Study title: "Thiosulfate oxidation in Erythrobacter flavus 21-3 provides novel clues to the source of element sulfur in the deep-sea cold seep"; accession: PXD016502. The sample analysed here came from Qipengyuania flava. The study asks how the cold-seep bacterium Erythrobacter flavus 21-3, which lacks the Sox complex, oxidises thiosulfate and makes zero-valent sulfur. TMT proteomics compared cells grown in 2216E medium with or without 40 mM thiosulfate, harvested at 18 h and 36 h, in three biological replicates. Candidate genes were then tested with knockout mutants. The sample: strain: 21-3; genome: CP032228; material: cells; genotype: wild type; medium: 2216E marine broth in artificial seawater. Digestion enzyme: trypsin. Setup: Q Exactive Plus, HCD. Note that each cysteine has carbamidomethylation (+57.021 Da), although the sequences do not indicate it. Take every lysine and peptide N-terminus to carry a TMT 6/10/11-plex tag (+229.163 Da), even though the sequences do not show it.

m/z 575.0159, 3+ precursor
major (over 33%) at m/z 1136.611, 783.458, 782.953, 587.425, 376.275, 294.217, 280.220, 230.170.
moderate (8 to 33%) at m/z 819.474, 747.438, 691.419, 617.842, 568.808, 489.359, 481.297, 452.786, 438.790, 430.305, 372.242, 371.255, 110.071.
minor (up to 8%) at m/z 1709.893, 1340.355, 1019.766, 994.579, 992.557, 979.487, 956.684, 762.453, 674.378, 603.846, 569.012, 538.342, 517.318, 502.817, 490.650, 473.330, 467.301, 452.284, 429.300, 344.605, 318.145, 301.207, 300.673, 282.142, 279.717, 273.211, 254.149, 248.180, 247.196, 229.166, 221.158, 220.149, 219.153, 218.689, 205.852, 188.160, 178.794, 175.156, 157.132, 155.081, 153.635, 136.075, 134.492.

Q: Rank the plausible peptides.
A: {"KPGYGADSIK": "99%"}

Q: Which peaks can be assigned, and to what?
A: immonium Y = 136.08, whole tag = 230.17, b1^2+ = 294.22, PGY internal = 318.15, b3^2+ = 371.26, y1 = 376.28, b4^2+ = 452.79, b5^2+ = 481.30, y2 = 489.36, y9^2+ = 568.81, p-H2O^3+ = 569.01, b1 = 587.43, b8^2+ = 617.84, b9^2+ = 674.38, y4 = 691.42, y5 = 762.45, y6 = 819.47, y9 = 1136.61

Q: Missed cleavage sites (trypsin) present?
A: Zero.

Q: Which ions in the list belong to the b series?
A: b1, b3, b4, b5, b8 and b9.

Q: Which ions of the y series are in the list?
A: y1, y2, y4, y5, y6 and y9.

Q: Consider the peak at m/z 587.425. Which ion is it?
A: m/z 587.425 is b1: the first residue (K), charge 1+.